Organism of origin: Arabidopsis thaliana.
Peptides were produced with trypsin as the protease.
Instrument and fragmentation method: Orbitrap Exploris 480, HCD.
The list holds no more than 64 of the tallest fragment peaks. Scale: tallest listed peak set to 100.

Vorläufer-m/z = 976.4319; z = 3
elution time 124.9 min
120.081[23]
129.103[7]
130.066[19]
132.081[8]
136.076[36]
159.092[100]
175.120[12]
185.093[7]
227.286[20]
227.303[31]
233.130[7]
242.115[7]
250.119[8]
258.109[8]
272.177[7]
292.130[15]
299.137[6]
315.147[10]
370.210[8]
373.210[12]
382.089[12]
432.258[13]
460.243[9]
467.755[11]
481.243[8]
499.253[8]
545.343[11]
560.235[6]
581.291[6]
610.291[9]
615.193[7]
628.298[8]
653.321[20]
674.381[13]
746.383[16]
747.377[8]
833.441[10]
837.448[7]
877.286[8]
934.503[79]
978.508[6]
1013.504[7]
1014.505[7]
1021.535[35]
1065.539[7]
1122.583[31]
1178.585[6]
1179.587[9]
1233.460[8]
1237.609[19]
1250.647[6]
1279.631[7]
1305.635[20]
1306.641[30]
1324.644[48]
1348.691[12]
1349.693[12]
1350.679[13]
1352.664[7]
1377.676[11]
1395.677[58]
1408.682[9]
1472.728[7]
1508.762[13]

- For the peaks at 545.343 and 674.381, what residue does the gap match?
  The step is 129.038; glutamate (E) has residue mass 129.043 and matches it.

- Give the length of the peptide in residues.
  Peptide length = 25 residues.

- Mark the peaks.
  y1+ 175.12 | y4+ 432.26 | y5+ 545.34 | y6+ 674.38 | y7+ 837.45 | y8+ 934.50 | y8++ 467.76 | y9+ 1021.54 | y10+ 1122.58 | y11+ 1237.61 | y12+ 1324.64 | y13+ 1395.68 | y14+ 1508.76 | b5+ 615.19 | b7+ 877.29 | b10+ 1233.46 | y12-H2O+ 1306.64 | y13-H2O+ 1377.68 | b3-H2O+ 382.09 | internal-SP 185.09 | internal-EQ 258.11 | internal-YQ 292.13 | internal-QW 315.15 | F immonium 120.08 | Y immonium 136.08 | W immonium 159.09

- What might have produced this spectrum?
  1. C[Methylthio]SYQSFDVEQWLASDTSPYELSAVR (0.99)

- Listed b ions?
  b5, b7 and b10.